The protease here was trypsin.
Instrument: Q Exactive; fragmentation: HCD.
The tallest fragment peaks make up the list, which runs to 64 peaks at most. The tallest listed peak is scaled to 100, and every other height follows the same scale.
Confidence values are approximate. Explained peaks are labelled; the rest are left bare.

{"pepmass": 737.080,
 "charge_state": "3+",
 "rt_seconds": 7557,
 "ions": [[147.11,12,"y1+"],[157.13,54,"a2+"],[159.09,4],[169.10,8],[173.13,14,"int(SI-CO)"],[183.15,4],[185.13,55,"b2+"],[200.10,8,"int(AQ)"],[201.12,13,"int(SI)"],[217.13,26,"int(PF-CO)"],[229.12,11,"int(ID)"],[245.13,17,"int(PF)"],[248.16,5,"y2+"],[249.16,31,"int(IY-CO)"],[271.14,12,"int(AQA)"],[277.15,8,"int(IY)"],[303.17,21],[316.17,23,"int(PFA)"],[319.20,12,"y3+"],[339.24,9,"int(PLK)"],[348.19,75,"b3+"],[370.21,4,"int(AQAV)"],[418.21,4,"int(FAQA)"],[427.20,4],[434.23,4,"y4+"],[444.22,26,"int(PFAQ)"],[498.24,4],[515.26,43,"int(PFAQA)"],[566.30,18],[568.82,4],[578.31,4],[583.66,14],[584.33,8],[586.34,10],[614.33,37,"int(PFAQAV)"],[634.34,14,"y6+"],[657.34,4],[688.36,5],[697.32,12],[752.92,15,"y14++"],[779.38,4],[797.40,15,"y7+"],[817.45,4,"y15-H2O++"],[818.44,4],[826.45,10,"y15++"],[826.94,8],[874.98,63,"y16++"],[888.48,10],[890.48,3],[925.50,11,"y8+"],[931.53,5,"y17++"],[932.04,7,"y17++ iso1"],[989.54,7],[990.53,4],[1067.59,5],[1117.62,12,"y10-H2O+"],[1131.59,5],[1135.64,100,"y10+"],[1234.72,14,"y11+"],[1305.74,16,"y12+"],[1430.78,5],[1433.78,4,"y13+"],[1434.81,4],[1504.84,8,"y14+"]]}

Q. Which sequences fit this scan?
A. AIYIPFAQAVPLKYSIDATK
Reliability: firm, 99%
Could also be: none found